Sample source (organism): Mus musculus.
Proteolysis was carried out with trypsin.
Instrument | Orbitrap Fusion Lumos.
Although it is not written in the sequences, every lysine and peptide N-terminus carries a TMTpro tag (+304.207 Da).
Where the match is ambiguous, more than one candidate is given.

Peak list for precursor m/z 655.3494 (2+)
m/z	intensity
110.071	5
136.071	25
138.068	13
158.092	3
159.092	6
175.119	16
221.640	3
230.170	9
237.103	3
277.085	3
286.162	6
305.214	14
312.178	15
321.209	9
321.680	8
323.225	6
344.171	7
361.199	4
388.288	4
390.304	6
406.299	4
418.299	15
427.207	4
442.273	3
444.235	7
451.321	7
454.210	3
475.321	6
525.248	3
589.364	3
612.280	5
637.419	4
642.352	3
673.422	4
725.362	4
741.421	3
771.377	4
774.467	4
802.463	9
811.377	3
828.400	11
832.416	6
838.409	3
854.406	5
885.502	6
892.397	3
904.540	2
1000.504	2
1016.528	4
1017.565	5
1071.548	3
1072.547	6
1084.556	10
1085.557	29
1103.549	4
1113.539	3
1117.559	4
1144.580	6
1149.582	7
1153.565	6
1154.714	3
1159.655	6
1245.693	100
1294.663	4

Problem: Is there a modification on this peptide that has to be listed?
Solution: Yes, modified as follows: oxidation on M6.

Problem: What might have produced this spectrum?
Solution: LGPTEM[Oxidation]WR
How sure: 0.99

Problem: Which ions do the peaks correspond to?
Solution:
158.09: y1-NH3
159.09: imm W
175.12: y1
305.21: cleaved tag
344.17: y2-NH3
361.20: y2
390.30: a1
418.30: b1
444.24: y3-CH4SO
475.32: b2
673.42: b4
771.38: y6-CH4SO
774.47: a5
802.46: b5
828.40: y7-CH4SO
885.50: b6-CH4SO
892.40: y7
1117.56: b7-H2O

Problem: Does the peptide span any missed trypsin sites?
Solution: Zero missed sites.

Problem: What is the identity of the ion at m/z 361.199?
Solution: Ion: y2. m/z: 361.199. Corresponds to the last 2 residues (WR), charge 1+.